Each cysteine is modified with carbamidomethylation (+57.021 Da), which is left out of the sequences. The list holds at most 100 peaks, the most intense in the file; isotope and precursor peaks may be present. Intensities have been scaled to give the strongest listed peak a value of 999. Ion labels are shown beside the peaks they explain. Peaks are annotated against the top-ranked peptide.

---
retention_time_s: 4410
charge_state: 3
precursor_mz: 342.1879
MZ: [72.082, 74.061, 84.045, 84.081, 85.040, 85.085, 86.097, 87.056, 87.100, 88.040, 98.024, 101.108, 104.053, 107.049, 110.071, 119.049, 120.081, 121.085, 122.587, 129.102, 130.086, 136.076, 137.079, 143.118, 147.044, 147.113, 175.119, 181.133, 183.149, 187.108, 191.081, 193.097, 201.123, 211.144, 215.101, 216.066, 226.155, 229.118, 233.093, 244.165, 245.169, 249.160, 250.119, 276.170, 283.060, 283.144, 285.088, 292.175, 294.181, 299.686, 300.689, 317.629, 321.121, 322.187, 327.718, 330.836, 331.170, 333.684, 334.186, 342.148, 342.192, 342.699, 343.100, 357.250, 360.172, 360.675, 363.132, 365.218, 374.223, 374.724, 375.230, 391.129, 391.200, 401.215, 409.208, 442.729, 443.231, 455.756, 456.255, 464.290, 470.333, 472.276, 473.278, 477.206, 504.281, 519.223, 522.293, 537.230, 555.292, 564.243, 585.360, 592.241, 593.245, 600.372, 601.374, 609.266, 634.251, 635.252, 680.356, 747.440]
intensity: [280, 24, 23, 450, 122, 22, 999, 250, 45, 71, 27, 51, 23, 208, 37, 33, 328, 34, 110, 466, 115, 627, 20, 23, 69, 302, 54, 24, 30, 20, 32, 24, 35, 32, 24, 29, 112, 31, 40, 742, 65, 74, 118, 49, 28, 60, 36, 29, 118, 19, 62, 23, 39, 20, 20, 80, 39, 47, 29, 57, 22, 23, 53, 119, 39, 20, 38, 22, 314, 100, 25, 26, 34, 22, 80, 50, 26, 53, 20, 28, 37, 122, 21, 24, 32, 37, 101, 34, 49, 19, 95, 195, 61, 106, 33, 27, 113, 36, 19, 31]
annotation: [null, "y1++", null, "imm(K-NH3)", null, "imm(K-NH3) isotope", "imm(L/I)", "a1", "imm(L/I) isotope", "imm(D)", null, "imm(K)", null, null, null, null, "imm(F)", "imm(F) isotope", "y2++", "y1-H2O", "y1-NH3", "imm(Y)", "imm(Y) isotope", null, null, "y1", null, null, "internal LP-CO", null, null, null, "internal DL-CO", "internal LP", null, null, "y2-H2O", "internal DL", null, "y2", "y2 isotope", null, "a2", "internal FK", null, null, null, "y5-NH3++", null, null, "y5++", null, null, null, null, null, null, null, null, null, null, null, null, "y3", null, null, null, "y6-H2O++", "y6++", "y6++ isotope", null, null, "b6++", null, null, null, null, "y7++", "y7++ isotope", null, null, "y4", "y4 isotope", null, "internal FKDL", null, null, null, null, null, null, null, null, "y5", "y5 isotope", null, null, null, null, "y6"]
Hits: {"NYFKDLPK": "very strong"}
Mods: none
Monoisotopic mass: 1023.5389 Da
Share of listed intensity explained: 67%
Bond coverage: 7 of 7
Protein match: Lanosterol synthase (LSS, P48449)
Protein positions: 62-69
Taxon: Homo sapiens
Precursor neutral mass: 1023.542 Da
Order not shown by the fragments: none

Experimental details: The biological source of the sample is Homo sapiens. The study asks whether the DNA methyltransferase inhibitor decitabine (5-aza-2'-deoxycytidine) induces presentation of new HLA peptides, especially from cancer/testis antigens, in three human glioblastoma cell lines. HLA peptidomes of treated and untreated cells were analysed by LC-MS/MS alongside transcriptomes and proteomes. Experimental condition: material: glioblastoma cell line cells. Fragmentation type: HCD.